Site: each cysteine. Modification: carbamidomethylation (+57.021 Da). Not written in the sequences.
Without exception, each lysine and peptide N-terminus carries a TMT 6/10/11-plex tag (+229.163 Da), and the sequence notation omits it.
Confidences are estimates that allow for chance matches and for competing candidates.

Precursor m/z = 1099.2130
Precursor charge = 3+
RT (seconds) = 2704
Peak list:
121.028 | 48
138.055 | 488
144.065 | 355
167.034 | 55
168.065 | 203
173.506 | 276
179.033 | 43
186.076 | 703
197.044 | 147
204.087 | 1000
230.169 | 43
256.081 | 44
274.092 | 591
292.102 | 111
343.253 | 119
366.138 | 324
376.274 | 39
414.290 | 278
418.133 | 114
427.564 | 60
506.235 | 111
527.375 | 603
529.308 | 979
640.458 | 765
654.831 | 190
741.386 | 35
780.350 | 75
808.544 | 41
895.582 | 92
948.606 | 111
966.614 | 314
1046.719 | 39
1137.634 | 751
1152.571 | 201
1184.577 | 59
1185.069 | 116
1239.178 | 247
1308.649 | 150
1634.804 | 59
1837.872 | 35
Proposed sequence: LAILPASAPPATSNPDPAVSR plus O-linked sugar of composition HexNAc2Hex2NeuAc1 (+1021.360 Da), site not determined
Probability correct: 90%
Alternative assignments: none
Observed mass: 3294.617 Da
Identified fragments:
529.308 → y5
741.386 → y7
1308.649 → y13
654.831 → y13++
1634.804 → y17
343.253 → b1
414.290 → b2
527.375 → b3
640.458 → b4
808.544 → b6
895.582 → b7
966.614 → b8
948.606 → b8-H2O
138.055 → ox HexNAc fragment
144.065 → ox HexNAc fragment
168.065 → ox HexNAc-2H2O
186.076 → ox HexNAc-H2O
204.087 → ox HexNAc
274.092 → ox NeuAc-H2O
292.102 → ox NeuAc
366.138 → ox HexHexNAc
1137.634 → Y0++
1239.178 → Y1++
230.169 → cleaved tag

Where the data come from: The sample is from Homo sapiens. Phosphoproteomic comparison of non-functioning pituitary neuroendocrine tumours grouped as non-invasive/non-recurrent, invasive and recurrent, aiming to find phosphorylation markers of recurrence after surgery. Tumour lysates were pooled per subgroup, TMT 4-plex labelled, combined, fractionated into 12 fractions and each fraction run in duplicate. Protease used: trypsin. The measurements used LTQ Orbitrap as the mass spectrometer and HCD for fragmentation.